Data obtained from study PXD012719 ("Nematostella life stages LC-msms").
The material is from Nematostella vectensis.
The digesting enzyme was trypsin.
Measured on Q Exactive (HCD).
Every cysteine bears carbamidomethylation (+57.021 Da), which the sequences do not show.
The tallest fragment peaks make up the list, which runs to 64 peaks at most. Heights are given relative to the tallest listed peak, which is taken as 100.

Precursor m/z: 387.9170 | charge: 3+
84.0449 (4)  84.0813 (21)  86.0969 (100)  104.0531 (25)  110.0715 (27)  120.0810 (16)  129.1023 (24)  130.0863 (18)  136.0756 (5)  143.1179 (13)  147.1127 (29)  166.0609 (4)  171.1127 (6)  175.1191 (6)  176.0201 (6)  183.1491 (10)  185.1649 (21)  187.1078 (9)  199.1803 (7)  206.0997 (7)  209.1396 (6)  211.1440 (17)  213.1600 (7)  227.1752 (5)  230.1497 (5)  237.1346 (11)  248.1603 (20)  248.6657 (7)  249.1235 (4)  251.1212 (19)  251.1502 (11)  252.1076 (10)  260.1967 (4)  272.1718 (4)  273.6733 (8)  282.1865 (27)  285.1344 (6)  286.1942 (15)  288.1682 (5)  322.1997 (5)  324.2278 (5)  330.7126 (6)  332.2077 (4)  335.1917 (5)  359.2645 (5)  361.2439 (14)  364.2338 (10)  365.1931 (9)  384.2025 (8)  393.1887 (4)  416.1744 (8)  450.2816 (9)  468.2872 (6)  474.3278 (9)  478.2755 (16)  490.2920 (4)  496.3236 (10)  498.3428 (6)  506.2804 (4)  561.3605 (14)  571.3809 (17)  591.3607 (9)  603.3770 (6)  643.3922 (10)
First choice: ILHNIPLLTK (very strong, 99%)
Modified residues: none
Chemical formula: C55H96N14O13
Monoisotopic mass: 1160.7281 Da
Mass error: +0.9 ppm
Intensity explained: 56%
Backbone bonds with an ion: 8 of 9
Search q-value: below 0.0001
From protein: FAS1 domain-containing protein (NEMVEDRAFT_v1g957, A7SGF8)
Residues: 206-215
Species: Nematostella vectensis
Residues whose order the peaks leave open: none
Explained peaks:
- imm K-NH3, 84.0813
- imm L/I, 86.0969
- imm H, 110.0715
- y1-H2O, 129.1023
- y1-NH3, 130.0863
- y1, 147.1127
- int(IP-CO), 183.1491
- a2, 199.1803
- int(IP), 211.1440
- b2, 227.1752
- y2-H2O, 230.1497
- y2, 248.1603
- int(LH), 251.1502
- int(HN), 252.1076
- y5++, 286.1942
- int(IPL), 324.2278
- y3, 361.2439
- b3, 364.2338
- int(LHN), 365.1931
- a4, 450.2816
- y8++, 468.2872
- y4, 474.3278
- b4, 478.2755
- y5, 571.3809
- b5, 591.3607